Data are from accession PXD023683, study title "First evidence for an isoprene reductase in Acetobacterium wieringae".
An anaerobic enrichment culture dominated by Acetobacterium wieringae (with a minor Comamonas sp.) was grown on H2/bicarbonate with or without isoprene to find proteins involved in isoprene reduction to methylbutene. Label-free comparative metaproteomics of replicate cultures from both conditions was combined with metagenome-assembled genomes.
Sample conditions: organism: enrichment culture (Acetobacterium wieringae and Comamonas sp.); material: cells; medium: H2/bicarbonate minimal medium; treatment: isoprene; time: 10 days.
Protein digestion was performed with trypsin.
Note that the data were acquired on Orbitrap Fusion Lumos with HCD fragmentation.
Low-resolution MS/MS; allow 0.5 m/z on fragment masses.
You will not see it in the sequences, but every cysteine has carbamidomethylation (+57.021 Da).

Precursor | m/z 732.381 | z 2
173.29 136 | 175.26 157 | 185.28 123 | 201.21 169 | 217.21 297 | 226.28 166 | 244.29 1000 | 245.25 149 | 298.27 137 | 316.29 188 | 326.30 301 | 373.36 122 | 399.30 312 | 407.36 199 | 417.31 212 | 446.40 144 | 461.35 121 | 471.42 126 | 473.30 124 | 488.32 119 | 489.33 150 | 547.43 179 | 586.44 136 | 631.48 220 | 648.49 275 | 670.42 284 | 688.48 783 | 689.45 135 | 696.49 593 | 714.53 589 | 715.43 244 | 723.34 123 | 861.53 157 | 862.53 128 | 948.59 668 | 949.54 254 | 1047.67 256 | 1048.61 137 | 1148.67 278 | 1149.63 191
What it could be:
1. TDVTVSNVTTGIEK - 0.99
Molecular formula: C61H106N16O25
Intensity explained: 41%
Backbone bonds with an ion: 8 of 13
Observed mass: 1462.747 Da
Residues whose order the peaks leave open: T1-D2, N7-V8, G11-K14
Labelled peaks:
* 217.21 = b2
* 298.27 = b3-H2O
* 316.29 = b3
* 399.30 = b4-H2O
* 417.31 = b4
* 446.40 = y4
* 488.32 = a5
* 547.43 = y5
* 631.48 = y6-NH3
* 648.49 = y6
* 723.34 = prec-H2O 2+
* 861.53 = y8
* 948.59 = y9
* 949.54 = y9 isotope
* 1047.67 = y10
* 1048.61 = y10 isotope
* 1148.67 = y11
* 1149.63 = y11 isotope